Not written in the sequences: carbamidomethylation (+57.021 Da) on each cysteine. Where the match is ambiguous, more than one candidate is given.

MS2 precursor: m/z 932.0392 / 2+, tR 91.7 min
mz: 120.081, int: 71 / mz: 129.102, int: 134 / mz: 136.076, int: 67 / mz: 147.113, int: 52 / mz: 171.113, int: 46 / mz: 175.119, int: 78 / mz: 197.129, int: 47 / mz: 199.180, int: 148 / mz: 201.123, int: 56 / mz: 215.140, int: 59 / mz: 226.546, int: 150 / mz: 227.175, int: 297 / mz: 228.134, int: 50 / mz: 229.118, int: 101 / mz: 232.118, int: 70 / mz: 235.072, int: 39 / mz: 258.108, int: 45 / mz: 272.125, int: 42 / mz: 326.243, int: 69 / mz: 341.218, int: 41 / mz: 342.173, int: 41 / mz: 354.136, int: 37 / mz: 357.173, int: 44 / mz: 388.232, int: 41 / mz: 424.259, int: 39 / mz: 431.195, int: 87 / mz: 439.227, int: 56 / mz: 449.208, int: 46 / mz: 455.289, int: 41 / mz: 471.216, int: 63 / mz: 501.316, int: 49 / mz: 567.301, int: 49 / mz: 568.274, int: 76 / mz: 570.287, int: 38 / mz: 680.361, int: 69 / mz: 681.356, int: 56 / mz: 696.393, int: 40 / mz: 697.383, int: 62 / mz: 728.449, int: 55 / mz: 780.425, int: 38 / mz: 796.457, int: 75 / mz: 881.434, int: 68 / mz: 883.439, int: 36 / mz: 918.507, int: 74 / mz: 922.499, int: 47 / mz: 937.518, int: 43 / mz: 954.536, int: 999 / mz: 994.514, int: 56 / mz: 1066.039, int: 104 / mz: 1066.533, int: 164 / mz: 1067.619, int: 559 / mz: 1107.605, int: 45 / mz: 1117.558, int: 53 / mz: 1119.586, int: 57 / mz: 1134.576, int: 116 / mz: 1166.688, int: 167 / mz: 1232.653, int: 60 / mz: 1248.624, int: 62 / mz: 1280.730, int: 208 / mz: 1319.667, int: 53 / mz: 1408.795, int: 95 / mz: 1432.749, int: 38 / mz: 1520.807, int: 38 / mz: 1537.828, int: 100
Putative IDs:
1. LLVEQNVLPENILNVR, 0.99
Mods: none
Chemical formula: C83H143N23O25
Monoisotopic mass: 1862.0625 Da
Bonds covered: 10 of 15
Protein's organism: Fervidobacterium pennivorans
Observed mass: 1862.064 Da
Order taken from the database: P9-I12, N14-V15
Identified fragments:
- 175.119: y1
- 199.180: a2
- 201.123: VE-CO internal
- 227.175: b2
- 228.134: NI internal
- 229.118: VE internal
- 258.108: EQ internal
- 326.243: b3
- 341.218: NIL internal
- 388.232: y3
- 424.259: NVLP internal
- 455.289: b4
- 501.316: y4
- 680.361: b6-NH3
- 697.383: b6
- 796.457: b7
- 937.518: y8-NH3
- 954.536: y8
- 1067.619: y9
- 1166.688: y10
- 1232.653: b11-NH3
- 1280.730: y11
- 1408.795: y12
- 1520.807: y13-NH3
- 1537.828: y13
Likely also present: LTM(ox)SITPPLMEMLANPDLQNKYEK (3+), giving y1 147.113, b2 215.140, b4 449.208, y5 681.356, y7 922.499, y9 1134.576, y10 1248.624, y11 1319.667, y12 1432.749

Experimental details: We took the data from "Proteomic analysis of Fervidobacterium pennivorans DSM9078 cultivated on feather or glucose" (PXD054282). Material from Fervidobacterium pennivorans DSM 9078 was analysed. Experimental condition: strain: DSM 9078; genome: CP003260. For digestion, trypsin was used. Instrument = Orbitrap Exploris 480.